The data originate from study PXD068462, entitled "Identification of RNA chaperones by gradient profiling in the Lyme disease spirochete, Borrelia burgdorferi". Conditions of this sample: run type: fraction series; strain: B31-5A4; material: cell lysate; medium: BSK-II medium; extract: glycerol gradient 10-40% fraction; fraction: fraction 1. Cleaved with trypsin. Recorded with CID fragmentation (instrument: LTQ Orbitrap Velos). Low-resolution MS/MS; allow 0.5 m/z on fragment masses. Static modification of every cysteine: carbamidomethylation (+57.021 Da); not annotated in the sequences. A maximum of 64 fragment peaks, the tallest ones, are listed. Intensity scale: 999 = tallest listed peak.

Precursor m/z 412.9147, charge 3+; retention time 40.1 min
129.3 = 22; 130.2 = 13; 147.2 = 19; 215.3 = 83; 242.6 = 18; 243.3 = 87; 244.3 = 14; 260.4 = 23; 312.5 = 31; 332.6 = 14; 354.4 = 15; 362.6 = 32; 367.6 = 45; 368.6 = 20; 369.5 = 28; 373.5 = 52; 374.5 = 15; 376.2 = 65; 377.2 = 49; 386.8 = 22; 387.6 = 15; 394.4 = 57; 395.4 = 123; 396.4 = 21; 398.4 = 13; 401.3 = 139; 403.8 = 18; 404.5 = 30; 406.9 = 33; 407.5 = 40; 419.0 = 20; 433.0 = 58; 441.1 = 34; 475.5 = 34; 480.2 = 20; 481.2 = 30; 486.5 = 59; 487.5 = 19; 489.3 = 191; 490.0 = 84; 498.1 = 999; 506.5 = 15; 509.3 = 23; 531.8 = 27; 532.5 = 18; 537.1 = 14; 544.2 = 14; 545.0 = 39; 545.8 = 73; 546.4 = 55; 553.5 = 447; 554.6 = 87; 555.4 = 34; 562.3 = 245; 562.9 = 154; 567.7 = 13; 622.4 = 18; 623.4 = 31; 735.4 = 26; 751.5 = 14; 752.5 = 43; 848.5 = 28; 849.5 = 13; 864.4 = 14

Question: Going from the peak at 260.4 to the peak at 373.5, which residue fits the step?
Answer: Observed 113.1, residue mass 113.1, matched to leucine or isoleucine (L/I).

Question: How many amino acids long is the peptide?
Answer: 10 amino acid residues.

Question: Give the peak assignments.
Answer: {"y(2) +LK": 260.4, "y(3) +I": 373.5, "y(4) +L": 486.5, "y(5) +H": 623.4, "y(5)(2+)": 312.5, "y(6) +E": 752.5, "y(7)(2+) +K": 441.1, "y(8)(2+) +N": 498.1, "y(9)(2+) +E": 562.3, "b(7)(2+)": 433.0, "y(1)-18": 129.3, "y(9)-18(2+)": 553.5, "a(2)": 215.3, "y(3) isotope": 374.5, "y(4) isotope": 487.5}

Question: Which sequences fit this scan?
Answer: IENKEHLILK, confident

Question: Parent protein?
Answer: Co-chaperonin GroES (groES, O51683), residues 71 to 80.

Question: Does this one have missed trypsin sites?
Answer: Yes, 1: after K4.

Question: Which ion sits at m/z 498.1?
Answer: For m/z 498.1, the assignment is y(8)(2+): the last 8 residues (NKEHLILK), charge 2+.

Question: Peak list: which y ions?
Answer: y2, y3, y4, y5, y6, y7, y8 and y9.